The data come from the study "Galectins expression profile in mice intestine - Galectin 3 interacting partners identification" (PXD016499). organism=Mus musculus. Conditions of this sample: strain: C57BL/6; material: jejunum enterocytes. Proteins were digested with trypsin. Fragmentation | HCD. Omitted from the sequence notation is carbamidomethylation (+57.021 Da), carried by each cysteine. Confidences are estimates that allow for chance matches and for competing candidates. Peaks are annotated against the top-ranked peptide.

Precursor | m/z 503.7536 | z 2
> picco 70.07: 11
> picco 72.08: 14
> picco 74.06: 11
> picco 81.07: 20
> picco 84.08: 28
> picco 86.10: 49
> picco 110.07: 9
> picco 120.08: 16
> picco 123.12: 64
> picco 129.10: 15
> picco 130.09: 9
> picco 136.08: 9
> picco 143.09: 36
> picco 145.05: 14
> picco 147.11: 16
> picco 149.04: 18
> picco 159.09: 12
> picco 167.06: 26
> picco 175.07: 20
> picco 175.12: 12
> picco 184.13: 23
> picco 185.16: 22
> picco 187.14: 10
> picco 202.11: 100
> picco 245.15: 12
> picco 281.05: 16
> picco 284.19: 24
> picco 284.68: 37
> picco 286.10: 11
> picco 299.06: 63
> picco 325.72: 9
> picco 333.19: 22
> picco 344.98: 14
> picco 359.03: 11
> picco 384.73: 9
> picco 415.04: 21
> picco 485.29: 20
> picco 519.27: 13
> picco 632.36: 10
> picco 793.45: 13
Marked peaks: 147.11 [y1] | 333.19 [y2] | 519.27 [y3] | 632.36 [y4] | 129.10 [y1-18] | 130.09 [y1-17] | 286.10 [b3-18] | 175.07 [a2] | 74.06 [immonium T] | 84.08 [immonium K-17] | 86.10 [immonium L/I] | 159.09 [immonium W]
Top hit: DSTALWWK, 99%
PTMs: none
Calculated mass: 1005.4920 Da
Mass error: +0.7 ppm
Matched intensity: 25%
Cleavages seen: 4 of 7
Source protein: Sucrase-isomaltase, intestinal (Mgam, A0A571BF69)
Species: Mus musculus
Order not shown by the fragments: D1-A4